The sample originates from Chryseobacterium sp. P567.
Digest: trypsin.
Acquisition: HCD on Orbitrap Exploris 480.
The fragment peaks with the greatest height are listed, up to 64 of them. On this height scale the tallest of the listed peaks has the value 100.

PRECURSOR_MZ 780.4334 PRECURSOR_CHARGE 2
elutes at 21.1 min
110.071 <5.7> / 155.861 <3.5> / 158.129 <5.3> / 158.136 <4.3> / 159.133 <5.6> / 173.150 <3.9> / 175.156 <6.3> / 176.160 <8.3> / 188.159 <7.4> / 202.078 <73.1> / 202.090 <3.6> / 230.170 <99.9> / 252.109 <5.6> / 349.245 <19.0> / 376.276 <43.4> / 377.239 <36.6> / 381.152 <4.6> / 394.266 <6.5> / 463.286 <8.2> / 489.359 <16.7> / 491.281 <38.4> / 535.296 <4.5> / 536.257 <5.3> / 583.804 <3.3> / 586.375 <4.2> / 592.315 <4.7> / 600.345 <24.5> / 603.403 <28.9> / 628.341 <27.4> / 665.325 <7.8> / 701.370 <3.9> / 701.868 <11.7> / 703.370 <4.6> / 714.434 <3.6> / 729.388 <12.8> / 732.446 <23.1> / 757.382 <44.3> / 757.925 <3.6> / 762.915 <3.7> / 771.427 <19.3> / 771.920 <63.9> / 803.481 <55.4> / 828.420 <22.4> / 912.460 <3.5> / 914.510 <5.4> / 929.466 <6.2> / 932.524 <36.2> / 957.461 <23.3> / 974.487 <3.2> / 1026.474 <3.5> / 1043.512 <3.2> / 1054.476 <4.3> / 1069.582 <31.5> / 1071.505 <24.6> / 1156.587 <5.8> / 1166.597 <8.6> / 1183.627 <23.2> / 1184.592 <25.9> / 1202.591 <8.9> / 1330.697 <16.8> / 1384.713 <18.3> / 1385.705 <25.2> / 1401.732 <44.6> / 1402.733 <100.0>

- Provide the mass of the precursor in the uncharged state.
  Neutral mass: 1558.852 Da; formula: (m/z − 1.00728) × 2.

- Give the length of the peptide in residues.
  9 residues in total.

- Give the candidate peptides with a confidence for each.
  [+229.1629]-FNHEAENLK[+229.1629], probability 99%

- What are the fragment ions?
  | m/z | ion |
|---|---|
| 376.28 | y1+ |
| 489.36 | y2+ |
| 603.40 | y3+ |
| 732.45 | y4+ |
| 803.48 | y5+ |
| 932.52 | y6+ |
| 1069.58 | y7+ |
| 535.30 | y7++ |
| 1183.63 | y8+ |
| 592.32 | y8++ |
| 377.24 | b1+ |
| 491.28 | b2+ |
| 628.34 | b3+ |
| 757.38 | b4+ |
| 828.42 | b5+ |
| 957.46 | b6+ |
| 1071.51 | b7+ |
| 536.26 | b7++ |
| 1184.59 | b8+ |
| 586.38 | y3-NH3+ |
| 714.43 | y4-H2O+ |
| 914.51 | y6-H2O+ |
| 1054.48 | b7-NH3+ |
| 349.25 | a1+ |
| 463.29 | a2+ |
| 600.35 | a3+ |
| 729.39 | a4+ |
| 929.47 | a6+ |
| 1043.51 | a7+ |
| 771.43 | prec-H2O++ |
| 771.92 | prec-NH3++ |
| 252.11 | int. NH |
| 381.15 | int. NHE |
| 110.07 | H immonium |
| 230.17 | whole tag |

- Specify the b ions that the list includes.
  b1, b2, b3, b4, b5, b6, b7 and b8.

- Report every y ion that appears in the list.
  y1, y2, y3, y4, y5, y6, y7 and y8.

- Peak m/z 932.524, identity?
  At m/z 932.524 the ion is y6+, which denotes the last 6 residues (EAENLK), charge 1+.

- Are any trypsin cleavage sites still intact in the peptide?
  No missed cleavages.